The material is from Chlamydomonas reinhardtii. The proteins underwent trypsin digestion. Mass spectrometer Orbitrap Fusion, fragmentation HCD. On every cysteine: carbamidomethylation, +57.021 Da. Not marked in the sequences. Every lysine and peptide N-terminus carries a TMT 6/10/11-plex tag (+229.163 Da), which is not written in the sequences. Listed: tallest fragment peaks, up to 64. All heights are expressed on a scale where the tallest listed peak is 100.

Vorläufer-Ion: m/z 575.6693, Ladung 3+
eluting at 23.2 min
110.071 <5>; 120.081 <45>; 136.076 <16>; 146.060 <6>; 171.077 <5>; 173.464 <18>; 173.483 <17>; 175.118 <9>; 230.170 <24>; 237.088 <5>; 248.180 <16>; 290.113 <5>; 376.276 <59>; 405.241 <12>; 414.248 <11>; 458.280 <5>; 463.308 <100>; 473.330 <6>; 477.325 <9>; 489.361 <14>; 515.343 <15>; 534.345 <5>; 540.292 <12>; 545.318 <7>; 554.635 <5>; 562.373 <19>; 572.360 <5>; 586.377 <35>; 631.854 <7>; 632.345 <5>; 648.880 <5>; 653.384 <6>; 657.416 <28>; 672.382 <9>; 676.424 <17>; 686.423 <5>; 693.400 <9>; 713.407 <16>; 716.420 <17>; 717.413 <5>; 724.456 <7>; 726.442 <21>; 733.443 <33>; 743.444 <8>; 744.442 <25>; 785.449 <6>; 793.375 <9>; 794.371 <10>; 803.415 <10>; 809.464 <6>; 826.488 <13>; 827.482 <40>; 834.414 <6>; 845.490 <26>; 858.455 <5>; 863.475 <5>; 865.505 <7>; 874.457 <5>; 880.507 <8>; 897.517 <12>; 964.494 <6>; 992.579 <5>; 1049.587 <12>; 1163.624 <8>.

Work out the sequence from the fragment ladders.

Given a precursor m/z of 575.6693 and a charge of 3+, the neutral mass equals 1723.986 Da.

For the y series, read from the C-terminus and start from water plus a proton (19.018):
y1 376.276: +357.258 = K(+229.16)
y2 463.308: +87.032 = S
y3 562.373: +99.065 = V
y4 676.424: +114.051 = N
y5 733.443: +57.019 = G
y6 880.507: +147.064 = F
Gap from the last y ion to MH+: 844.49 = a stretch of undetermined residues

b series, read from the N-terminus, beginning at a proton (1.007):
b? 515.343: +514.336 = a stretch of undetermined residues
b? 586.377: +71.034 = A
b? 657.416: +71.039 = A
b? 744.442: +87.026 = S
b? 845.490: +101.048 = T
b? 1049.587: +204.097 = maybe F + G; order not shown
b? 1163.624: +114.037 = N
End of the b ladder to MH+ - H2O: 543.36 = a stretch of undetermined residues

What the steps support is <514.336>AASTFGNVSK; they leave the rest open.

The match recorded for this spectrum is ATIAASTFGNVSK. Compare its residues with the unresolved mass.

(tmt)-ATI accounts for the 514.336 gap (calc. 514.332).
The peptide's calculated mass is 1723.987 Da.

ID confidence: 99%
Explained peaks:
| m/z | ion |
|---|---|
| 463.308 | y2 |
| 376.276 | y1 |
| 120.081 | imm(F) |
| 827.482 | b7-H2O |
| 586.377 | b4 |
| 733.443 | y5 |
| 657.416 | b5 |
| 845.490 | b7 |
| 744.442 | b6 |
| 230.170 | intact tag |
| 726.442 | b6-H2O |
| 562.373 | y3 |
| 676.424 | y4 |
| 716.420 | y5-NH3 |
| 515.343 | b3 |
| 1049.587 | b9 |
| 880.507 | y6 |
| 1163.624 | b10 |
| 653.384 | y11-H2O++ |
| 863.475 | y6-NH3 |
| 992.579 | b8 |